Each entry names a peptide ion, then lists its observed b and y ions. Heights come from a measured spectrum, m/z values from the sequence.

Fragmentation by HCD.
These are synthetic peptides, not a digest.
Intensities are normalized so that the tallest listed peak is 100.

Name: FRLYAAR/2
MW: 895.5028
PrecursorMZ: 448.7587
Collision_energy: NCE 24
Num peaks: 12
175.119 88 y1
246.156 5 y2
304.177 27 b2
317.193 13 y3
326.184 2 b5²⁺
375.224 11 y6²⁺
417.261 5 b3
480.257 35 y4
580.324 13 b4
593.341 100 y5
651.361 35 b5
722.398 82 b6

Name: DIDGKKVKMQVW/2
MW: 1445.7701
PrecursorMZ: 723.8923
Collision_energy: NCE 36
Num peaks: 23
205.097 100 y1
229.118 61 b2
304.166 48 y2
344.145 23 b3
401.167 9 b4
442.764 8 b8²⁺
459.765 4 y7²⁺
508.284 14 b9²⁺
529.262 8 b5
552.323 11 y9²⁺
572.313 31 b10²⁺
609.837 10 y10²⁺
621.847 44 b11²⁺
657.357 22 b6
691.360 18 y5
756.425 35 b7
790.428 14 y6
884.520 6 b8
918.523 23 y7
1015.560 21 b9
1103.639 6 y9
1143.619 10 b10
1218.666 8 y10

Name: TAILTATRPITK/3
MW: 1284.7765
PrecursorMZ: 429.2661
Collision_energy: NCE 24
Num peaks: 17
147.113 7 y1
173.092 32 b2
248.160 1 y2
286.176 6 b3
358.227 1 y6²⁺
393.745 3 y7²⁺
399.260 1 b4
414.751 1 b8²⁺
444.269 27 y8²⁺
458.297 2 y4
500.811 58 y9²⁺
557.353 100 y10²⁺
592.872 18 y11²⁺
715.446 1 y6
786.483 3 y7
887.531 6 y8
1000.615 1 y9

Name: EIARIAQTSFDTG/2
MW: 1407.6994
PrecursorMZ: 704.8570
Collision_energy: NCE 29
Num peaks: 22
177.087 93 y2
243.134 12 b2
292.114 23 y3
391.730 6 b7²⁺
439.182 8 y4
442.253 9 b8²⁺
470.272 23 b4
485.769 5 b9²⁺
526.214 6 y5
583.356 22 b5
616.817 6 b11²⁺
627.262 8 y6
654.393 59 b6
667.341 30 b12²⁺
755.321 6 y7
782.452 100 b7
883.500 54 b8
970.532 85 b9
1095.543 4 y10
1117.600 78 b10
1166.580 14 y11
1232.627 92 b11

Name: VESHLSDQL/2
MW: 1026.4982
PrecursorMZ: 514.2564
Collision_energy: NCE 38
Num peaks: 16
132.102 69 y1
227.108 2 b4²⁺
229.118 25 b2
260.160 3 y2
316.150 4 b3
327.166 1 b6²⁺
375.187 1 y3
384.680 6 b7²⁺
453.209 100 b4
566.293 52 b5
575.304 1 y5
653.325 18 b6
712.362 1 y6
768.352 42 b7
896.411 8 b8
928.437 1 y8

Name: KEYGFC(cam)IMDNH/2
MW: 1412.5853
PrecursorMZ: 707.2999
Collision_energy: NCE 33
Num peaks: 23
156.077 100 y1
258.145 15 b2
270.120 35 y2
313.153 1 b5²⁺
385.147 23 y3
393.168 1 b6²⁺
395.155 1 y6²⁺
421.208 10 b3
478.230 6 b4
497.199 2 y8²⁺
516.187 27 y4
625.298 7 b5
629.271 12 y5
785.329 7 b6
789.302 12 y6
898.413 7 b7
936.370 5 y7
993.392 13 y8
1029.453 3 b8
1144.480 7 b9
1156.455 12 y9
1258.523 3 b10
1285.498 4 y10

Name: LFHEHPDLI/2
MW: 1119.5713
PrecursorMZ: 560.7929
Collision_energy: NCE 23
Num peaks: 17
132.102 5 y1
245.186 11 y2
261.160 9 b2
398.219 10 b3
430.717 35 y7²⁺
438.704 46 b7²⁺
457.266 30 y4
495.246 100 b8²⁺
504.251 18 y8²⁺
527.261 5 b4
594.325 4 y5
664.320 34 b5
723.367 9 y6
860.426 25 y7
876.400 15 b7
989.484 10 b8
1007.495 5 y8

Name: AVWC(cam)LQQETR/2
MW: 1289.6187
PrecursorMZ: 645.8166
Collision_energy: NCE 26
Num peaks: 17
171.113 13 b2
175.119 9 y1
276.167 12 y2
331.167 2 y5²⁺
357.192 8 b3
405.209 10 y3
467.724 5 y7²⁺
517.223 8 b4
533.268 19 y4
560.764 100 y8²⁺
610.298 3 y9²⁺
630.307 5 b5
661.326 38 y5
774.410 51 y6
934.441 63 y7
1015.467 2 b8
1120.520 44 y8

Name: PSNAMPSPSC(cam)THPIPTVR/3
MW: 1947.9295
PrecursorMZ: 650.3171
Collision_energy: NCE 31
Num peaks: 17
175.119 16 y1
185.092 15 b2
299.135 17 b3
370.172 36 b4
472.288 15 y4
501.213 9 b5
584.301 6 y10²⁺
632.827 43 y11²⁺
676.343 15 y12²⁺
682.425 28 y6
724.869 100 y13²⁺
739.332 3 b14²⁺
790.390 19 y14²⁺
882.930 6 y16²⁺
926.446 8 y17²⁺
1264.647 4 y11
1448.731 5 y13

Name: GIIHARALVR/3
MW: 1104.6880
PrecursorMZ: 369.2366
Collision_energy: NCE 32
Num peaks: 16
171.113 6 b2
175.119 30 y1
274.187 3 y2
284.197 1 b3
307.708 2 y5²⁺
324.701 2 b6²⁺
343.227 25 y6²⁺
387.271 2 y3
411.756 81 y7²⁺
416.761 1 b8²⁺
458.309 8 y4
468.299 100 y8²⁺
524.841 1 y9²⁺
614.410 1 y5
648.394 4 b6
685.447 2 y6

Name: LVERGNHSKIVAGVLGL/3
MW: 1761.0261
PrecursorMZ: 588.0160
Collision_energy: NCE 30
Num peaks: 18
132.102 40 y1
189.123 64 y2
213.160 4 b2
302.207 15 y3
447.233 2 b8²⁺
498.303 2 b4
511.281 4 b9²⁺
567.823 10 b10²⁺
617.357 10 b11²⁺
652.875 8 b12²⁺
669.368 5 b6
681.386 45 b13²⁺
730.920 100 b14²⁺
787.462 34 b15²⁺
806.427 9 b7
815.973 20 b16²⁺
893.459 5 b8
1134.638 1 b10

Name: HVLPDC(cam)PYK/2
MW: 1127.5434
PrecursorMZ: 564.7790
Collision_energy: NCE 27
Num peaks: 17
147.113 5 y1
237.135 69 b2
310.176 2 y2
350.219 18 b3
361.668 2 b6²⁺
390.173 2 y6²⁺
407.229 11 y3
410.195 1 b7²⁺
562.298 12 b5
567.260 21 y4
682.286 2 y5
722.329 11 b6
779.339 47 y6
819.382 1 b7
892.423 100 y7
982.445 5 b8
991.492 23 y8